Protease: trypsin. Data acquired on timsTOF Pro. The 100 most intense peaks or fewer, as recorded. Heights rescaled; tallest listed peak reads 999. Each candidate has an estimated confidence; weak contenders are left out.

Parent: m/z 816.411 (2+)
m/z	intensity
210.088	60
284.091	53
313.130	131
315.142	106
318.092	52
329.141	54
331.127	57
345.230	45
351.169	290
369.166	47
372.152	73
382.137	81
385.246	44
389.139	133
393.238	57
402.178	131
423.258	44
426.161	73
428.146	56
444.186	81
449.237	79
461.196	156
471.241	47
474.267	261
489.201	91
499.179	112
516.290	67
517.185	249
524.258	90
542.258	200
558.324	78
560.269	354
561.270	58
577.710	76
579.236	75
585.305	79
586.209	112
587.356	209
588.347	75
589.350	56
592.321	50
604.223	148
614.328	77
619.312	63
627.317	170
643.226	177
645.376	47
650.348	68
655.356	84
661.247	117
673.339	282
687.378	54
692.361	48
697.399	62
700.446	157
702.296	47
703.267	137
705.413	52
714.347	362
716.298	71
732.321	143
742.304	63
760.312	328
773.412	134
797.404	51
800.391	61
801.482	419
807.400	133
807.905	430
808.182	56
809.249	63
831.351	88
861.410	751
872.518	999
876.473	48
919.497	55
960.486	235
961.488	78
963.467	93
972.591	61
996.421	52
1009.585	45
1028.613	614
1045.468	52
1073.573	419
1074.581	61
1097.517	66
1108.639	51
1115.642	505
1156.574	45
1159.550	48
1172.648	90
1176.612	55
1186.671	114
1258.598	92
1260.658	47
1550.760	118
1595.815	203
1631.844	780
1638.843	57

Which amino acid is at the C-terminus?
R (arginine).

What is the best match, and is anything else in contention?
{"GASDDASGVATILEGIR": "99%"}

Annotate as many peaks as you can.
mz,ion
318.09,SDD internal
331.13,b4+
345.23,y3+
385.25,VATI internal
428.15,b5-H2O+
474.27,y4+
499.18,b6-H2O+
517.19,b6+
558.32,y11++
586.21,b7-H2O+
587.36,y5+
604.22,b7+
643.23,b8-H2O+
661.25,b8+
700.45,y6+
732.32,a9+
742.30,b9-H2O+
760.31,b9+
801.48,y7+
807.40,p-H2O++
807.91,p-NH3++
831.35,b10+
872.52,y8+
1028.61,y10+
1045.47,b12+
1115.64,y11+
1186.67,y12+
Probable second peptide in the scan: ASSSQVLVFSYIGM(ox)K [z=2] - y3+ 351.17, b6+ 560.27, y5+ 627.32, y6+ 714.35, y8+ 960.49, y9+ 1073.57, y10+ 1172.65